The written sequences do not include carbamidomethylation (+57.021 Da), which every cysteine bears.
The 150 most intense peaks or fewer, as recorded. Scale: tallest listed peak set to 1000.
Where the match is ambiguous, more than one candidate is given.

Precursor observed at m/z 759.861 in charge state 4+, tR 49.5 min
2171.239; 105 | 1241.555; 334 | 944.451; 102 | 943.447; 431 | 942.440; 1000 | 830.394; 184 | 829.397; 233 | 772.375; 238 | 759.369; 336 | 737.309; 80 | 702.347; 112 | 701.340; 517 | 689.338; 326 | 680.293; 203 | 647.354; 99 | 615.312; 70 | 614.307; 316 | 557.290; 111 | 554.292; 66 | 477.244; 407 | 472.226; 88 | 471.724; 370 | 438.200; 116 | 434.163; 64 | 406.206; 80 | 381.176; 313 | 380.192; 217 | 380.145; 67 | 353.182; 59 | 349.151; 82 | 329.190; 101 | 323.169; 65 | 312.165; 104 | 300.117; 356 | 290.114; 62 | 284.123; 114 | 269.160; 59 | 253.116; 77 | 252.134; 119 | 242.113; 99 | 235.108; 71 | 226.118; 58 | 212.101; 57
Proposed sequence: GLPGPPGAPGPQGFQGPPGEP[Oxidation]GEP[Oxidation]GASGPMGPR
Estimated confidence: less likely
Peak annotations: 329.19: y3; 557.29: y5; 614.31: y6; 701.34: y7; 772.38: y8; 829.40: y9; 942.44: y10; 471.72: y10(2+); 1241.56: y13; 647.35: b8; 312.17: y3-NH3; 226.12: internal PQ; 242.11: internal P[Oxidation]GA; 252.13: internal PGP; 284.12: internal PGE; 300.12: internal GEP[Oxidation]; 323.17: internal PPGA; 380.19: internal PGPQ; 381.18: internal PPGE; 406.21: internal PGPPG; 477.24: internal PGPPGA; 472.23: y10(2+) iso1; 615.31: y6 iso1; 702.35: y7 iso1; 830.39: y9 iso1; 943.45: y10 iso1; 944.45: y10 iso2

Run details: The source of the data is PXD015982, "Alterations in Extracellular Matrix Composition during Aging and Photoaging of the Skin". Taxonomy: Homo sapiens. Experimental condition: material: skin, hip. Proteins were subjected to digestion with trypsin. Instrument used: LTQ Orbitrap Velos.